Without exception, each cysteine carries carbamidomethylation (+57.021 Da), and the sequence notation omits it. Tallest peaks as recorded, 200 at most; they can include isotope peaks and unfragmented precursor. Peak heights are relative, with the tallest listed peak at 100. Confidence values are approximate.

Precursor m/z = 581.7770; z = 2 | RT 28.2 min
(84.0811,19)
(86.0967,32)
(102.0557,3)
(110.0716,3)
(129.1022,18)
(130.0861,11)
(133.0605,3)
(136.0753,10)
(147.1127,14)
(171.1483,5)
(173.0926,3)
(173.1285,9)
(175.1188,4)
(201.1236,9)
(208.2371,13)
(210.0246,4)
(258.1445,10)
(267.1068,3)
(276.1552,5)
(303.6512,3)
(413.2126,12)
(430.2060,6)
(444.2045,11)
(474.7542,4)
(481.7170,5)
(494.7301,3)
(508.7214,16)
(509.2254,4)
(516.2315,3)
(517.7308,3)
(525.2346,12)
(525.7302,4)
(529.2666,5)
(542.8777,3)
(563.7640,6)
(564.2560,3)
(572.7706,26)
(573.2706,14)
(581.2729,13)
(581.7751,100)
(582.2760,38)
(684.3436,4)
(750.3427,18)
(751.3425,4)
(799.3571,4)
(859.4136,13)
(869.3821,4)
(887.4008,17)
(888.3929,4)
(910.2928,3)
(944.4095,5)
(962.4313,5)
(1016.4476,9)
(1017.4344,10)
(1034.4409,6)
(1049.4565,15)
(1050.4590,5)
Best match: LSYDRDHEK
Estimated probability: 0.99
Runners-up: none close
PTMs: none; Explained intensity: 80%; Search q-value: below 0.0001; Source protein: F420-dependent glucose-6-phosphate dehydrogenase (fgd, A0A9R0NWI9); Residues: 230-238; Species: Amycolatopsis mediterranei; Precursor neutral mass: 1161.539 Da; Residues whose order the peaks leave open: R5-D6
Peak labels: 84.0811 immonium K-NH3, 86.0967 immonium L/I, 102.0557 immonium E, 110.0716 immonium H, 129.1022 y1-H2O, 130.0861 y1-NH3, 136.0753 immonium Y, 147.1127 y1, 173.1285 a2, 201.1236 b2, 258.1445 y2-H2O, 267.1068 internal HE, 276.1552 y2, 413.2126 y3, 444.2045 b7++, 481.7170 y7++, 508.7214 b8++, 509.2254 b8++ M+1, 516.2315 y8-H2O++, 525.2346 y8++, 572.7706 p-H2O++, 573.2706 p-H2O++ M+1, 581.7751 p++, 582.2760 p++ M+1, 684.3436 y5, 750.3427 b6, 751.3425 b6 M+1, 799.3571 y6, 869.3821 b7-H2O, 887.4008 b7, 944.4095 y7-H2O, 962.4313 y7, 1016.4476 b8, 1049.4565 y8, 1050.4590 y8 M+1

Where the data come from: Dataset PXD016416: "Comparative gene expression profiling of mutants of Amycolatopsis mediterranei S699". Organism of origin: Amycolatopsis mediterranei S699. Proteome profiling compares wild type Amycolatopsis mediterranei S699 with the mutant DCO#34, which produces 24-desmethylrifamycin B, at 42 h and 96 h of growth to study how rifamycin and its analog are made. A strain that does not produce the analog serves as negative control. Recorded for this sample: material: cells. Proteins were proteolysed with trypsin. MS/MS acquired on Q Exactive.